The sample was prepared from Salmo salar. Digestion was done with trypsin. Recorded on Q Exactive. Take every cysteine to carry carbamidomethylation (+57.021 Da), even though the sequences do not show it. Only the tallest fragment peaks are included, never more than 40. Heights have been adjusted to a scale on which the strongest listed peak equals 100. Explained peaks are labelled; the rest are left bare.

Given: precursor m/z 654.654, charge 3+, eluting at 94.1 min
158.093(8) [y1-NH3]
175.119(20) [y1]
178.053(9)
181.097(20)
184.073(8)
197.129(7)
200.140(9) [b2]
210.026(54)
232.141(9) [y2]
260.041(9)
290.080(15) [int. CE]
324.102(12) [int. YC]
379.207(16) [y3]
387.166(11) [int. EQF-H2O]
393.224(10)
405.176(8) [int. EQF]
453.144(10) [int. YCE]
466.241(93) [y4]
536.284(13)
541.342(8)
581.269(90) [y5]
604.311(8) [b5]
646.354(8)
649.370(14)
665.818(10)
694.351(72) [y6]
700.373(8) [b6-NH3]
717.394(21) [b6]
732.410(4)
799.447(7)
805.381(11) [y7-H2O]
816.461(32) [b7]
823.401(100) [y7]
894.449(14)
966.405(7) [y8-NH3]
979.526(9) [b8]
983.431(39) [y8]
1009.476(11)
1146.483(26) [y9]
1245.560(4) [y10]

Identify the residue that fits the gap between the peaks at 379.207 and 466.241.
The step is 87.034; serine (S) has residue mass 87.032 and matches it.

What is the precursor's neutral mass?
1960.940 Da [(m/z − 1.00728) × 3].

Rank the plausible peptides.
AKEQFLVYCEIDSFGR
Confidence: 0.99
Close rivals: -

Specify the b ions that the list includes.
b2, b5, b6, b7 and b8.

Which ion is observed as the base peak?
Peak at m/z 823.401, assigned y7: the last 7 residues (EIDSFGR), charge 1+.